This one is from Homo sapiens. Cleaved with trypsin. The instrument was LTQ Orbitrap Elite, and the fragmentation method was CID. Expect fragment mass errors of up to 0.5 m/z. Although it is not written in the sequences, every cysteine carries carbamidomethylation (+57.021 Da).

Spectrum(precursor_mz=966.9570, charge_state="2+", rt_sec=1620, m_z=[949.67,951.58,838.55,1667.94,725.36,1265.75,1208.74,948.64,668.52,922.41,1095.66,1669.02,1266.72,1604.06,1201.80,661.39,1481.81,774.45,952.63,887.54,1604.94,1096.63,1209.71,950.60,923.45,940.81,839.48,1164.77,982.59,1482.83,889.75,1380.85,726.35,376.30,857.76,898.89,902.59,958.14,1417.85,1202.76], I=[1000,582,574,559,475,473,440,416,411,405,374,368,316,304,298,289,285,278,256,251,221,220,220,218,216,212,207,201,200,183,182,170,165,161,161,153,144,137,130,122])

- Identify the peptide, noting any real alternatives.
  HQSVTDTNVILSM(+15.99)DNSR [99%]

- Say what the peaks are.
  {"y3": 376.30, "b6": 668.52, "y6": 725.36, "y6 13C": 726.35, "y7": 838.55, "y7 13C": 839.48, "y16-H2O^2": 889.75, "y16^2": 898.89, "y8": 951.58, "y8 13C": 952.63, "parent-H2O^2": 958.14, "b9": 982.59, "b10": 1095.66, "b10 13C": 1096.63, "y10": 1164.77, "b11": 1208.74, "b11 13C": 1209.71, "y11": 1265.75, "y11 13C": 1266.72, "y12": 1380.85, "y13": 1481.81, "y13 13C": 1482.83, "y15": 1667.94, "y15 13C": 1669.02}

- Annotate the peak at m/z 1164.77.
  m/z 1164.77 represents y10, namely the last 10 residues (NVILSMDNSR), charge 1+.

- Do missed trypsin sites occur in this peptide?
  Missed sites: 0.

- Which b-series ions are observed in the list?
  b6, b9, b10 and b11.

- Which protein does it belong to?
  Keratin, type II cytoskeletal 2 epidermal (KRT2, P35908), residues 325 to 341.